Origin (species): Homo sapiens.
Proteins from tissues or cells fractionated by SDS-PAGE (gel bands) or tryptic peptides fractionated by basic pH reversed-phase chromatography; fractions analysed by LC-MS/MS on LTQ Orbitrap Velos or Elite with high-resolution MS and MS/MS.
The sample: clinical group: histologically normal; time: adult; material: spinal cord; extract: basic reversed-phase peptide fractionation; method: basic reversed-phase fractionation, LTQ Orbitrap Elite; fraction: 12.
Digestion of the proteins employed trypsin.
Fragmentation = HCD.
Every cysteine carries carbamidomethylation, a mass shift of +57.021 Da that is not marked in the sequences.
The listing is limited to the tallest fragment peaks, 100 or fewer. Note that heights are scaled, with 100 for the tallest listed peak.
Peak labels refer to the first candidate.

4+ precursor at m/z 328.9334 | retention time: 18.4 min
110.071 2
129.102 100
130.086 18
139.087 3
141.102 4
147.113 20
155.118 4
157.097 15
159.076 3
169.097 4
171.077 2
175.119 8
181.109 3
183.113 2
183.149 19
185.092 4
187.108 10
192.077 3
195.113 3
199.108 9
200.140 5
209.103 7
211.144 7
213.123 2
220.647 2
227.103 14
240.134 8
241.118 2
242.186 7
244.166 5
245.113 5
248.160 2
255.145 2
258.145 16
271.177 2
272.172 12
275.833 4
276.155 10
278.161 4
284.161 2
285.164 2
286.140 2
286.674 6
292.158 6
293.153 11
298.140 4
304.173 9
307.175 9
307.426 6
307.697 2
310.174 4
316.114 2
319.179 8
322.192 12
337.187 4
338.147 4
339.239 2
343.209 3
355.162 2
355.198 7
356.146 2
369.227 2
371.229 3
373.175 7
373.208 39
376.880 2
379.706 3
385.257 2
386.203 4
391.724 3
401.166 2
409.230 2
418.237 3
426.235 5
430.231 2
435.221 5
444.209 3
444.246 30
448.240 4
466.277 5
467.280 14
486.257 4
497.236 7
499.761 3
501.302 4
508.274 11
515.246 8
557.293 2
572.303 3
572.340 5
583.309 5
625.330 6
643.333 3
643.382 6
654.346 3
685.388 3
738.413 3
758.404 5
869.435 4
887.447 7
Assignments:
y1 147.113
y2 276.155
y3 373.208
y3^2 187.108
y4 444.246
y5 572.340
y5^2 286.674
y6 643.382
y6^2 322.192
y7 758.404
y7^2 379.706
y8 887.447
y9^2 508.274
y10^3 376.880
y11^3 409.230
y11^4 307.175
b2 185.092
b5^2 278.161
y1-H2O 129.102
y1-NH3 130.086
y2-H2O 258.145
y3-H2O 355.198
y4-H2O 426.235
y8-H2O 869.435
y8-H2O^2 435.221
y9-NH3^2 499.761
a2 157.097
int. AKA 271.177
int. APE 298.140
int. EDA 316.114
int. PLK 339.239
int. KED-H2O 355.162
int. LKE 371.229
int. KED 373.175
int. DAKA 386.203
int. KEDA 444.209
int. LKED 486.257
int. PLKED 583.309
int. PLKEDA 654.346
y11^4+i 307.426
Proposed peptides:
1. SPLKEDAKAPEK, secure, 99%
PTMs: none
Monoisotopic mass: 1311.7034 Da
Bond coverage: 11 of 11
Measured neutral mass: 1311.704 Da
Order taken from the database: none